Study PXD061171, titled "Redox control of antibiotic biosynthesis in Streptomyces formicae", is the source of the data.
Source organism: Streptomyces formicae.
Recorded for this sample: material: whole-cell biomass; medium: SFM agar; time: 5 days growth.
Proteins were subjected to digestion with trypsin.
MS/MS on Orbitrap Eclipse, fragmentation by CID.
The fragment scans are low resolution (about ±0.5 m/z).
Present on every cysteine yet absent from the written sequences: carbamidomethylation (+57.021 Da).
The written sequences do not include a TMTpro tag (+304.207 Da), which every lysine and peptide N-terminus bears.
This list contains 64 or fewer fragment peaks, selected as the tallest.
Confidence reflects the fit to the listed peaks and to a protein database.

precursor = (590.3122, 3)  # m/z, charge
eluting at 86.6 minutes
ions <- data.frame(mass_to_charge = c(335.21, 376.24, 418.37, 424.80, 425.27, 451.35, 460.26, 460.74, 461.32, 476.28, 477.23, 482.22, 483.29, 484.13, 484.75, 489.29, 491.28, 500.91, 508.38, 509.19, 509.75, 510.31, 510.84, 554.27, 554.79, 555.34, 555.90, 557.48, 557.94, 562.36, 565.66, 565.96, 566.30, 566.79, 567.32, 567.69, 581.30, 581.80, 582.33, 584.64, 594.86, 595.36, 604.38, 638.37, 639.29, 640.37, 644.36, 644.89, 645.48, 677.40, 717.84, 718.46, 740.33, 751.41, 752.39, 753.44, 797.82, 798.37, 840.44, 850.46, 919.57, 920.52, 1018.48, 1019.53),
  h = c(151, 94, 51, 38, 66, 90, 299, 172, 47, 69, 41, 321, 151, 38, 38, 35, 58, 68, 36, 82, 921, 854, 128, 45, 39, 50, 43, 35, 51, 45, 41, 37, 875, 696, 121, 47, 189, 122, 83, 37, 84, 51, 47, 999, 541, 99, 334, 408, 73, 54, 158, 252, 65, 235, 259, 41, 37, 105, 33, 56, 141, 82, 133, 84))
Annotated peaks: 335.21 y2; 482.22 y3; 581.30 y4; 638.37 y5; 751.41 y6; 850.46 y7; 604.38 b3; 919.57 b6; 460.26 b6^2; 1018.48 b7; 509.75 b7^2; 566.30 b8^2; 594.86 b9^2; 644.36 b10^2; 717.84 b11^2; 798.37 b12^2; 451.35 b6-H2O^2; 376.24 y6^2 or a1; 639.29 y5 iso1; 920.52 b6 iso1; 1019.53 b7 iso1
Potential peptides:
- VAEEDAVLGVFCR: very strong, 99%
PTMs: only the fixed ones; Formula: C71[13C]7H126N18[15N]2O24S; Precursor error: -0.1 ppm; Matched intensity: 55%; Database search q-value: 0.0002; Protein: Enoyl-CoA hydratase (KY5_1887c, A0A291Q5Y6); Taxon: Streptomyces formicae; Precursor neutral mass: 1767.915 Da; Residues the ladder does not order: V1-E3, E4-A6